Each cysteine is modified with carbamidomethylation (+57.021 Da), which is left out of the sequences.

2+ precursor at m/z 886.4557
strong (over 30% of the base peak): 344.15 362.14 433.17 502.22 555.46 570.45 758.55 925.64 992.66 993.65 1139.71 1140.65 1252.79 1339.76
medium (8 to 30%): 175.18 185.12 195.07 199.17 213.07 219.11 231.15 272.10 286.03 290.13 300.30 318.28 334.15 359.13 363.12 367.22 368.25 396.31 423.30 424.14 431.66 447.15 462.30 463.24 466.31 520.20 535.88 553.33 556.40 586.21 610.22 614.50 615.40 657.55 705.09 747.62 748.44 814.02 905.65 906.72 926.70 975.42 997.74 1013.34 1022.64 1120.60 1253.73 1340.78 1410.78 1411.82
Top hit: [Acetyl]-TSMASLFSFTSPAVKR
Match confidence: confident
Mods: acetylation on the N-terminus
Calculated monoisotopic mass: 1770.8975 Da
Intensity explained: 59%
Backbone bonds with an ion: 11 of 15
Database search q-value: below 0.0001
From protein: Mothers against decapentaplegic homolog 5 (Smad5, P97454)
Order not shown by the fragments: T1-S2, P12-K15
Marked peaks: 175.18 -> y1; 213.07 -> b2-H2O; 231.15 -> b2; 334.15 -> a3; 344.15 -> b3-H2O; 362.14 -> b3; 363.12 -> b3 M+1; 433.17 -> b4; 502.22 -> b5-H2O; 520.20 -> b5; 553.33 -> y5-NH3; 570.45 -> y5; 615.40 -> b6-H2O; 657.55 -> y6; 758.55 -> y7; 905.65 -> y8; 992.66 -> y9; 993.65 -> y9 M+1; 1139.71 -> y10; 1140.65 -> y10 M+1; 1252.79 -> y11; 1253.73 -> y11 M+1; 1339.76 -> y12; 1340.78 -> y12 M+1; 1410.78 -> y13; 1411.82 -> y13 M+1

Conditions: Sample source (organism): Mus musculus. Proteolysis was carried out with trypsin. The fragment scans are low resolution (about ±0.5 m/z).